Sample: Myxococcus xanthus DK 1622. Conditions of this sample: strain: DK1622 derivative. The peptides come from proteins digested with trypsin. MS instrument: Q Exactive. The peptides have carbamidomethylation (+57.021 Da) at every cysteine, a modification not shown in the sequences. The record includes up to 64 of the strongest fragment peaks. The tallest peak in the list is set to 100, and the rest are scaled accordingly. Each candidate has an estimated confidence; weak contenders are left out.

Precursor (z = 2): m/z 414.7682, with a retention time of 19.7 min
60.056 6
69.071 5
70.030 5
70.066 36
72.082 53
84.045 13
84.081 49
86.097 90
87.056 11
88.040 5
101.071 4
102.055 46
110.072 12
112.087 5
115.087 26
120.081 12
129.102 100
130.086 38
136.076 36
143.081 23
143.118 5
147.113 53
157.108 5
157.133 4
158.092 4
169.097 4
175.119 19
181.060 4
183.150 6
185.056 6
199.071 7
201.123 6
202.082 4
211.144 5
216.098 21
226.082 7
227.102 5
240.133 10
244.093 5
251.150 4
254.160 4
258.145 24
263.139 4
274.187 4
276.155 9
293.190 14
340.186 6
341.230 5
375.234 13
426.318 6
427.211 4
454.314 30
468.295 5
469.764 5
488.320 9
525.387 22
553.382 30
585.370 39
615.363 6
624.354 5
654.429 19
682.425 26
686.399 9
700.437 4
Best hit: RLALVEK - 0.95
Modifications: none
Precursor mass error: -1.3 ppm
Matched intensity: 58%
Bonds covered: 4 of 6
Order not shown by the fragments: R1-A3
Ions assigned:
ion	m/z
imm V	72.082
imm E-H2O	84.045
imm K-NH3	84.081
imm L/I	86.097
imm E	102.055
imm R-NH3	112.087
y1-H2O	129.102
y1-NH3	130.086
y1	147.113
y2-H2O	258.145
y2	276.155
b3	341.230
a4	426.318
b4	454.314
a5	525.387
b5	553.382
a6	654.429
b6	682.425